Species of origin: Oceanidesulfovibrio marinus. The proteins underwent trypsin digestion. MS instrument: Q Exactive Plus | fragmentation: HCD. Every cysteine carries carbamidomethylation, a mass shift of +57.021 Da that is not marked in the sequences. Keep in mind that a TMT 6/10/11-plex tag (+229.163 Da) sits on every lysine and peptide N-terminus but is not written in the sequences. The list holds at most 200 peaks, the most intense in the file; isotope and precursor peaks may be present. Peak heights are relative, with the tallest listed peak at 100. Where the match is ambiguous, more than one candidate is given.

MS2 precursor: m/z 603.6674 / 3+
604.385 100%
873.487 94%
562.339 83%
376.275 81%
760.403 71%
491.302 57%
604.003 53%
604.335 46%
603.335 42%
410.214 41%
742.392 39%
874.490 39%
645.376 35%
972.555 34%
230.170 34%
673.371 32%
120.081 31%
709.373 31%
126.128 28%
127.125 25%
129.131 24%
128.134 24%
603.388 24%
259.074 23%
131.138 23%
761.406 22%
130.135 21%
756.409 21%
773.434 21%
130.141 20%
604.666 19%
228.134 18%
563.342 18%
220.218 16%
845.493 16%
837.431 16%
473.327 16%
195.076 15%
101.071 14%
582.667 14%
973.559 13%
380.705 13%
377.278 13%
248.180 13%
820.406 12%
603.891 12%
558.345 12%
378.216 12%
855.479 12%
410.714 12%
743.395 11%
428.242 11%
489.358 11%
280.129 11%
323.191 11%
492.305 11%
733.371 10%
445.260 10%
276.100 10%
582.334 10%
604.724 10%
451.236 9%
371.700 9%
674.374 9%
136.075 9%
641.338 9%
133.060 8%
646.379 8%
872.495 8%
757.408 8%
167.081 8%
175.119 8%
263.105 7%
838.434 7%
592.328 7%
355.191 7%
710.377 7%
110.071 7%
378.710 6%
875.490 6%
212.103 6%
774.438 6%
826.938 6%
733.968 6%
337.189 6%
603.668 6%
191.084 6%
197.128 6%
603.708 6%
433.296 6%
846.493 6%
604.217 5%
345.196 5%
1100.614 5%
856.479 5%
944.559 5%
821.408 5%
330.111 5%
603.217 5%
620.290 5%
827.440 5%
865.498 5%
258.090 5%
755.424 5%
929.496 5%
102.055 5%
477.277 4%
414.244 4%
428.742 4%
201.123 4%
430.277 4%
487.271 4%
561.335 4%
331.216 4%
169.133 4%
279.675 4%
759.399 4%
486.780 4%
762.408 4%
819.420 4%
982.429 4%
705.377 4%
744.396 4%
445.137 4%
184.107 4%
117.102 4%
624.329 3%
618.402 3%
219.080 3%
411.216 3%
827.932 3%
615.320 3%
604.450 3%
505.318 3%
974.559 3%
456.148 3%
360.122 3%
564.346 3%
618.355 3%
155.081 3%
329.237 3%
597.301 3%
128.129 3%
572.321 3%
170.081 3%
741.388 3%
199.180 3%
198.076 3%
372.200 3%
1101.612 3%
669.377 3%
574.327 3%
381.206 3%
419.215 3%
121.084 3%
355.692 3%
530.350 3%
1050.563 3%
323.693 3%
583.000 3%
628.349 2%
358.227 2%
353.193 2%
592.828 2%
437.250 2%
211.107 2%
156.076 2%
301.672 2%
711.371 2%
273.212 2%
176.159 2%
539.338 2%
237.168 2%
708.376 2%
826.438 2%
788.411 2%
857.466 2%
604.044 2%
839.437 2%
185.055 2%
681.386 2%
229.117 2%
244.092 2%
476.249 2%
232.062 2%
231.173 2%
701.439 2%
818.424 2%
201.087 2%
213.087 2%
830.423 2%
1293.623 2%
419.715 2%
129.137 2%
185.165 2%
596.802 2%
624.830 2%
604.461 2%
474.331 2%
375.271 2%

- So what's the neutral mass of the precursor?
  Neutral mass: 1807.980 Da; formula: (m/z − 1.00728) × 3.

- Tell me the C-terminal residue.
  K (lysine).

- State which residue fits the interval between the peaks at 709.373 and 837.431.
  The step is 128.058; glutamine (Q) has residue mass 128.059 and matches it.

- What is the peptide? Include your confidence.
  TNLDSLVQM(+15.99)ADK
Est. probability: 99%
Also possible: none

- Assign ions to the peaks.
  b6+ 873.487 | y3+ 562.339 | y1+ 376.275 | b5+ 760.403 | y2+ 491.302 | y5-H2O++ 410.214 | b5-H2O+ 742.392 | b6+ iso1 874.490 | a4+ 645.376 | b7+ 972.555 | whole tag 230.170 | b4+ 673.371 | y4+ 709.373 | reporter ion 126.128 | reporter ion 127.125 | reporter ion 129.131 | reporter ion 128.134 | reporter ion 131.138 | b5+ iso1 761.406 | reporter ion 130.135 | y5-CH4SO+ 773.434 | reporter ion 130.141 | internal NL 228.134 | y3+ iso1 563.342 | a6+ 845.493 | y5+ 837.431 | Q immonium 101.071 | prec-CH4SO+++ iso1 582.667 | b7+ iso1 973.559 | y1+ iso1 377.278 | y5-NH3+ 820.406 | b3+ 558.345 | b6-H2O+ 855.479 | y5-H2O++ iso1 410.714 | b5-H2O+ iso1 743.395 | y4-CH4SO++ 323.191 | y2+ iso1 492.305 | b2+ 445.260 | internal QM(+15.99) 276.100 | prec-CH4SO+++ 582.334 | b4+ iso1 674.374 | a4+ iso1 646.379 | y5+ iso1 838.434 | y4++ 355.191 | y4+ iso1 710.377 | b6+ iso2 875.490 | y5-CH4SO+ iso1 774.438 | prec+++ 603.668 | internal M(+15.99)A-CO 191.084 | a6+ iso1 846.493 | b8+ 1100.614 | b6-H2O+ iso1 856.479 | a7+ 944.559 | y5-NH3+ iso1 821.408 | internal SL 201.123 | b1+ 331.216 | b5+ iso2 762.408 | y5-H2O+ 819.420 | b5-H2O+ iso2 744.396 | internal M(+15.99)A 219.080 | y5-H2O++ iso2 411.216 | b7+ iso2 974.559 | y3+ iso2 564.346 | reporter ion 128.129 | b8+ iso1 1101.612 | y5++ 419.215 | y4++ iso1 355.692 | a3+ 530.350 | y4-CH4SO++ iso1 323.693 | prec-CH4SO+++ iso2 583.000 | y5+ iso2 839.437 | internal LD 229.117 | whole tag iso1 231.173 | y5++ iso1 419.715 | reporter ion 129.137

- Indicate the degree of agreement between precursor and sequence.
  The m/z calculates to 603.6658, so the error is +2.7 ppm.

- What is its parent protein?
  Methyl-accepting transducer domain-containing protein (E8L03_04810, A0ABX6NE01), residues 210 to 221 (other genes whose proteins hold it: 1).

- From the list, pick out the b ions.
  b1, b2, b3, b4, b5, b6, b7 and b8.